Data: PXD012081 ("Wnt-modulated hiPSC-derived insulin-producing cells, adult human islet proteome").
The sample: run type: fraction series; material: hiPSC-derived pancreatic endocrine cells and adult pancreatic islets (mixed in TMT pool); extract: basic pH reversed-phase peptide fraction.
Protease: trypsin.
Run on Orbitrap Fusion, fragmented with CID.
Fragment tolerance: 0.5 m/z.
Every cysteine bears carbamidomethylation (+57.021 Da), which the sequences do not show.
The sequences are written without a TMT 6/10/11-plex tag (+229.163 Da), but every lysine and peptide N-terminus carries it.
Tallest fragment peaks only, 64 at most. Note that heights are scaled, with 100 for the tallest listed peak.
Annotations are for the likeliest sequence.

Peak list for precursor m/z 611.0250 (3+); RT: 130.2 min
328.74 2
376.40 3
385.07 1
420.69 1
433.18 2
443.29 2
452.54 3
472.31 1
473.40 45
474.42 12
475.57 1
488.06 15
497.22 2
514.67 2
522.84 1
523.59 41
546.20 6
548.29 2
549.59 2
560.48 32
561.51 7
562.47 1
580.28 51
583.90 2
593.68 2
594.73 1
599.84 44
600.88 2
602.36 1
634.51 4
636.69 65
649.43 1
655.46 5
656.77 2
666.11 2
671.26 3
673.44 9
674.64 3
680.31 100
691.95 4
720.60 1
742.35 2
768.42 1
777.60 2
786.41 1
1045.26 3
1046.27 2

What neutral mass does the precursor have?
1830.053 Da. Working: subtract the proton mass 1.00728 from the m/z, then multiply by 3.

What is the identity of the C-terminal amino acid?
Lysine (K)

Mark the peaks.
376.40: y1 +K, 473.40: y2 +P, 560.48: y3 +S, 673.44: y4 +L, 452.54: b6 2+, 488.06: b7 2+ +A, 523.59: b8 2+ +A, 580.28: b9 2+ +L, 636.69: b10 2+ +L, 680.31: b11 2+ +S, 655.46: y4-H2O, 474.42: y2 M+1

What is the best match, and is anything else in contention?
* ESDQTLAALLSPK: secure

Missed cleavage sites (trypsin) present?
None.

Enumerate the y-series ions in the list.
y1, y2, y3 and y4.